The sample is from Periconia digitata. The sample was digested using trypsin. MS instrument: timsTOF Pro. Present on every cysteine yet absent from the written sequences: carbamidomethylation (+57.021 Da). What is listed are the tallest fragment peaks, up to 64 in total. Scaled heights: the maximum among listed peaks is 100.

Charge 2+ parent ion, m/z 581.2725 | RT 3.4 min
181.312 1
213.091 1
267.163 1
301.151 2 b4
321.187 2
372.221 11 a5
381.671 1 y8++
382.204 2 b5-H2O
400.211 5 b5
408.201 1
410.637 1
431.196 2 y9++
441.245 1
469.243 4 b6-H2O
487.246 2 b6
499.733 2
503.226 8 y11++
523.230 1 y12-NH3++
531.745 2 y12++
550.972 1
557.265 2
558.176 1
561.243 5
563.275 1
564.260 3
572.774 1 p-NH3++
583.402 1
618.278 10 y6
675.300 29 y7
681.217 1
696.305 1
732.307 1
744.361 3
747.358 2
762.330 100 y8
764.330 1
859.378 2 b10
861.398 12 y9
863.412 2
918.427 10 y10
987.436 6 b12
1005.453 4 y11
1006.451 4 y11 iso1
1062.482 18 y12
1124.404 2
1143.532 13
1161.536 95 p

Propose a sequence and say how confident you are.
VGSGVSGGEEGAR
Estimated confidence: confident, 99%

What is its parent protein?
6-phosphogluconate dehydrogenase, decarboxylating (PDIGIT_LOCUS8259, A0A9W4XRT0), residues 128 to 140.

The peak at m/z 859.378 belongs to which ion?
The ion b10 accounts for m/z 859.378: the first 10 residues (VGSGVSGGEE), charge 1+.